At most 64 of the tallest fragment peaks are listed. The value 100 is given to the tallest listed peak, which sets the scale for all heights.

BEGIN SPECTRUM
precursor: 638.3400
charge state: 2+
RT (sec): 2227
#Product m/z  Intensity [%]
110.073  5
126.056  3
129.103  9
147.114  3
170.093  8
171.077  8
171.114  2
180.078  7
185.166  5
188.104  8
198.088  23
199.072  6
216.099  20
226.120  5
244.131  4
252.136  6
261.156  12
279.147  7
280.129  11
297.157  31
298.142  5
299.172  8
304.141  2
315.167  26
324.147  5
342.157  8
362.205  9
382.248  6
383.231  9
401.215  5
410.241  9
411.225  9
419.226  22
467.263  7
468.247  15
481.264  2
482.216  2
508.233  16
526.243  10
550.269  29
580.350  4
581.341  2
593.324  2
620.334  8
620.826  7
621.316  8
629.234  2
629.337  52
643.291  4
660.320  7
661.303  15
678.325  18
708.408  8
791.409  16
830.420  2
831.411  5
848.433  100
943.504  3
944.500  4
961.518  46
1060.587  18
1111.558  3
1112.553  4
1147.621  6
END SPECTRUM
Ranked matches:
#1 QSVIGLQMGTNK	almost certain
PTMs: none | Elemental formula: C53H94N16O18S | Mass error: +0.1 ppm | Matched intensity: 79% | Cleavages seen: 11 of 11 | Protein: Calponin-3 (CNN3, Q15417) | Organism: Homo sapiens | Neutral mass: 1274.665 Da
Peak labels:
| m/z | ion |
|---|---|
| 848.433 | y(8) |
| 629.337 | parent-H2O++ |
| 961.518 | y(9) |
| 297.157 | b(3)-H2O |
| 550.269 | y(5) |
| 315.167 | b(3) |
| 198.088 | b(2)-H2O |
| 419.226 | y(4) |
| 216.099 | b(2) |
| 678.325 | y(6) |
| 1060.587 | y(10) |
| 791.409 | y(7) |
| 661.303 | y(6)-NH3 |
| 468.247 | b(5)-NH3 |
| 261.156 | y(2) |
| 411.225 | b(4)-NH3 |
| 410.241 | b(4)-H2O |
| 362.205 | y(3) |
| 129.103 | y(1)-H2O |
| 188.104 | a(2) |
| 299.172 | GLQ internal |
| 708.408 | b(7)-H2O |
| 660.320 | y(6)-H2O |
| 467.263 | b(5)-H2O |
| 199.072 | b(2)-NH3 |
| 1147.621 | y(11) |
| 401.215 | y(4)-H2O |
| 831.411 | y(8)-NH3 |
| 298.142 | b(3)-NH3 |
| 580.350 | b(6)-H2O |
| 244.131 | y(2)-NH3 |
| 1112.553 | b(11)-NH3 |
| 944.500 | y(9)-NH3 |
| 1111.558 | b(11)-H2O |
| 943.504 | y(9)-H2O |
| 147.114 | y(1) |
| 481.264 | y(9)++ |
| 171.114 | IG internal |
| 830.420 | y(8)-H2O |

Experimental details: Sample from Homo sapiens. Peptide fragmentation: HCD.